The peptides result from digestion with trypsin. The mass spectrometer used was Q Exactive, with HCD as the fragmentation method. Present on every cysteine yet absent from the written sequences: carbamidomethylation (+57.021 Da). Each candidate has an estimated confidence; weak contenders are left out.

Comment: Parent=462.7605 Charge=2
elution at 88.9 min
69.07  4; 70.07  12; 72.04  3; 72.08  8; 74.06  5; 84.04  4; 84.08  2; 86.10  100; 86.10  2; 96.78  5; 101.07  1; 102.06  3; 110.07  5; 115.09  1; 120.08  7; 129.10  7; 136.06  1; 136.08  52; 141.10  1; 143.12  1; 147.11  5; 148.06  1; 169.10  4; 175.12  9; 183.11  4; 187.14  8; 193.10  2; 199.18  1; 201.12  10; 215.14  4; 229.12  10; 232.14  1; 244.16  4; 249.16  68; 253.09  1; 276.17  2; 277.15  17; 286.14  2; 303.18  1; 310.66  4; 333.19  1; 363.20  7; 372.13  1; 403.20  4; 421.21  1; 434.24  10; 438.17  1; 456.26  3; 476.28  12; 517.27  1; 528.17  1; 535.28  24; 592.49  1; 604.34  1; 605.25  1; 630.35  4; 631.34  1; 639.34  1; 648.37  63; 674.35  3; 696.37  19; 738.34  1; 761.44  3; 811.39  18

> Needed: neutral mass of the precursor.
The expression (m/z − 1.00728) × 2 evaluates to 923.506 Da.

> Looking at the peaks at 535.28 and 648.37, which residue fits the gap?
The spacing comes out at 113.09. That corresponds to leucine or isoleucine (L/I), residue mass 113.08.

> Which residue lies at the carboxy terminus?
It is arginine (R).

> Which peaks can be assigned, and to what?
y1 175.12
y3 333.19
y4 434.24
y5 535.28
y6 648.37
y7 761.44
b2 277.15
y5-H2O 517.27
y6-H2O 630.35
y6-NH3 631.34
a2 249.16
internal-LT-CO 187.14
internal-LT 215.14
imm. T 74.06
imm. L/I 86.10
imm. Y 136.08

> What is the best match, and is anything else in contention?
YILTTTGR (almost certain)

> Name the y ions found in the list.
y1, y3, y4, y5, y6 and y7.

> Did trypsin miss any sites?
None.

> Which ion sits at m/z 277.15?
Peak at m/z 277.15, assigned b2: the first 2 residues (YI), charge 1+.

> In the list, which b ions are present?
b2.